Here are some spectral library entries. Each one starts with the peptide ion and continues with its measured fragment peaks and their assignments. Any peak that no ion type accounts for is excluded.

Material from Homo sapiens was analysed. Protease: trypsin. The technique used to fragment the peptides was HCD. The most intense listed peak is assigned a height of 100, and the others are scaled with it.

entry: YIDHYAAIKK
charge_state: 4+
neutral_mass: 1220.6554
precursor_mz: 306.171
M/Z,Relative (%),assignment
110.072,10,imm(H)
129.102,38,y1-H2O
130.086,8,y1-NH3
136.076,100,imm(Y)
147.113,13,y1
194.649,1,y3++
225.098,8,int. DH-CO
230.168,2,y4++
242.187,5,int. IK
249.160,5,a2
253.093,33,int. DH
257.198,2,y2-H2O
258.181,3,y2-NH3
273.135,2,int. HY-CO
275.208,16,y2
277.500,7,y7+++
301.129,2,int. HY
315.844,11,y8+++
353.539,3,y9+++
366.177,5,int. IDH
388.292,5,y3
415.748,7,y7++
416.157,17,int. DHY
443.204,3,int. HYAA
459.329,12,y4
464.259,6,y8-H2O++
473.260,21,y8++
487.193,10,int. DHYA
529.241,2,b4
530.367,13,y5
693.428,12,y6
Conf.: 99%